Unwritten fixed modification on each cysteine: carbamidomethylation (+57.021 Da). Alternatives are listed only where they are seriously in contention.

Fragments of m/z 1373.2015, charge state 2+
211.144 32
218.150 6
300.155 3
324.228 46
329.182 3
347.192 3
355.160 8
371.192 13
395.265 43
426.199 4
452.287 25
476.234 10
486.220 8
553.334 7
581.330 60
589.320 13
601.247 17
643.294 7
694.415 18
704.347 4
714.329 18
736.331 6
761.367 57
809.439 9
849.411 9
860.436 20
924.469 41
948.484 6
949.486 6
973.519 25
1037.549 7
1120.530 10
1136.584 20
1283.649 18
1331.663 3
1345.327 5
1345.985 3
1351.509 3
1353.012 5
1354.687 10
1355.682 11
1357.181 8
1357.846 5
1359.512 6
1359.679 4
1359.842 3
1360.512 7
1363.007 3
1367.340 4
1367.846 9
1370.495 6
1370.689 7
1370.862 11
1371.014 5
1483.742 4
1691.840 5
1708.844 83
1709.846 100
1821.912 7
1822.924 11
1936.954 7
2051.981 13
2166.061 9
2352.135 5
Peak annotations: 211.144 [b2], 218.150 [y2], 300.155 [int GEL], 324.228 [b3], 329.182 [y3-H2O], 347.192 [y3], 355.160 [int PEQ], 371.192 [int LAGE], 395.265 [b4], 426.199 [int PEQA], 452.287 [b5], 476.234 [y4], 553.334 [a6], 581.330 [b6], 589.320 [y5], 694.415 [b7], 704.347 [y6], 736.331 [int PEQAFY], 761.367 [y7], 809.439 [b8], 860.436 [y8], 924.469 [b9], 973.519 [y9], 1037.549 [b10], 1136.584 [y10], 1283.649 [y11], 1354.687 [y12], 1355.682 [y12 isotope], 1708.844 [y15], 1709.846 [y15 isotope], 1821.912 [y16], 1822.924 [y16 isotope], 1936.954 [y17], 2051.981 [y18]
Sequence: [Delta:H(2)C(2)]-AILAGELDDLPEQAFYLVGDIEEAK (0.90)
Calculated monoisotopic mass: 2744.3796 Da
Matched intensity: 79%
Cleavages seen: 20 of 24
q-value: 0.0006
From protein: ATP synthase subunit beta (atpD, P26527)
Residues: 450-474
Precursor neutral mass: 2744.388 Da
Order taken from the database: A1-I2, P11-Q13, A24-K25

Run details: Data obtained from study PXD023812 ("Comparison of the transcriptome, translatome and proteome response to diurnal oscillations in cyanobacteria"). Organism: Synechocystis sp. PCC 6803 substr. GT-I. Experimental condition: strain: PCC 6803 substrain GT-I; material: cells; medium: BG-11; setting: turbidostat photobioreactor, artificial day-night light regime, 7% CO2. Digestion: trypsin. Fragmentation by HCD; spectra measured on Q Exactive HF.